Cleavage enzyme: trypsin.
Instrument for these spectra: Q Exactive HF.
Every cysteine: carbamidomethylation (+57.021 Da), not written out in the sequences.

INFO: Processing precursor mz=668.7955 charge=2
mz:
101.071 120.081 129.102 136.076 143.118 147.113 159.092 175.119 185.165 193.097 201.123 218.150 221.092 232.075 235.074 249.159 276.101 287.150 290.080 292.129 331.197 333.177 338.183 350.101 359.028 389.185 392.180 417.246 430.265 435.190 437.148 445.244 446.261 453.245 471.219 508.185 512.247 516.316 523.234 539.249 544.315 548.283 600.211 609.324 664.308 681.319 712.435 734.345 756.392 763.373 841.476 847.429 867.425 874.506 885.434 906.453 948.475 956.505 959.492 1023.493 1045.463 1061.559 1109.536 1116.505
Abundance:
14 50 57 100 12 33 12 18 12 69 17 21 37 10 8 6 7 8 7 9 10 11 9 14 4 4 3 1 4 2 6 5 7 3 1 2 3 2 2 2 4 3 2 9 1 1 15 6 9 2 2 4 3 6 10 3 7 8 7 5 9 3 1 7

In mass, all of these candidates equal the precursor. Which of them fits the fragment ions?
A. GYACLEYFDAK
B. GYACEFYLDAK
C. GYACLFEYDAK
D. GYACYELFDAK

Best fit: B
Totals of matched b and y ions: 9 for A, 12 for B, 9 for C and 9 for D.

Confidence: almost certain, 99%
Annotation: Imm-F (120.081) | y1-H2O (129.102) | Imm-Y (136.076) | y1 (147.113) | a2 (193.097) | y2-NH3 (201.123) | y2 (218.150) | b2 (221.092) | internal AC (232.075) | internal CE (290.080) | b3 (292.129) | y3 (333.177) | internal YLD (392.180) | internal CEF (437.148) | y4 (446.261) | internal ACEF (508.185) | y8 2+ (523.234) | internal FYLD (539.249) | internal CEFY (600.211) | y5 (609.324) | y6 (756.392) | y7-H2O (867.425) | y7 (885.434) | y8 (1045.463) | y9 (1116.505)